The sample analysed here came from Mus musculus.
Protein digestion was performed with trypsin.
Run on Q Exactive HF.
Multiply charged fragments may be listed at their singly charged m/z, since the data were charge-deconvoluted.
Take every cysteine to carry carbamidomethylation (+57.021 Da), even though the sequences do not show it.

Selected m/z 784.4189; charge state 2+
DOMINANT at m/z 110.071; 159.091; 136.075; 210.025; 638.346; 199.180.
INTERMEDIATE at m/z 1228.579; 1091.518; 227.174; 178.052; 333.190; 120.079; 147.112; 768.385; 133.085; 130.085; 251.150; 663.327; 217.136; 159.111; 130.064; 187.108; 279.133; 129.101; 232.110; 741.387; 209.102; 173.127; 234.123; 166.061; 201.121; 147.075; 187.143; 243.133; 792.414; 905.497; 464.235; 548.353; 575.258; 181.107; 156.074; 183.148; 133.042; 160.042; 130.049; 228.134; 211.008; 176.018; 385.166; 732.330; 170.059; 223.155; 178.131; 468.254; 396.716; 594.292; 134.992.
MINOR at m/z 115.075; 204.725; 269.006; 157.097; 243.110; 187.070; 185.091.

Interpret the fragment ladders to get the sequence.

For the precursor at m/z 784.4189 in charge state 2+, the neutral mass is 1566.823 Da.

y fragments, read from the C-terminus, starting with one water and one proton (19.018):
y1 147.112: +128.094 = K
y2 333.190: +186.078 = W
y3 464.235: +131.045 = M
y5 663.327: +199.092 = possibly A + Q
y 1091.518: +428.191 = a gap (residues unknown)
y 1228.579: +137.061 = H
Final y -> MH+: 339.25 = a gap (residues unknown)

b ions read from the N-terminal end; the starting point is a proton (1.007):
b2 227.174: +226.167 = possibly L/I + L/I
b 548.353: +321.179 = a gap (residues unknown)
b 792.414: +244.061 = possibly D + E
b 905.497: +113.083 = L/I

Between the cleavages of b 227.174 and y 1228.579, by the precursor mass: 113.08 = L/I
Between the cleavages of b 548.353 and y 1091.518, by the precursor mass: 71.03 = A

From these steps alone: [226.167]LHA[244.061]L[199.092]MWK. Read L as L or I.

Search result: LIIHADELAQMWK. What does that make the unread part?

- LI: calculated 226.168, observed 226.167
- DE: calculated 244.070, observed 244.061
- AQ: calculated 199.096, observed 199.092
Calculated mass 1566.823 Da; observed 1566.823 Da.

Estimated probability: 0.99
Assignments: {"110.07": "immonium H", "129.10": "y(1)-H2O", "130.09": "y(1)-NH3", "147.11": "y(1)", "159.09": "immonium W", "199.18": "a(2)", "227.17": "b(2)", "333.19": "y(2)", "396.72": "b(7)^2+", "464.24": "y(3)", "548.35": "b(5)", "575.26": "y(4)-NH3", "663.33": "y(5)", "792.41": "b(7)", "905.50": "b(8)", "1091.52": "y(9)", "1228.58": "y(10)"}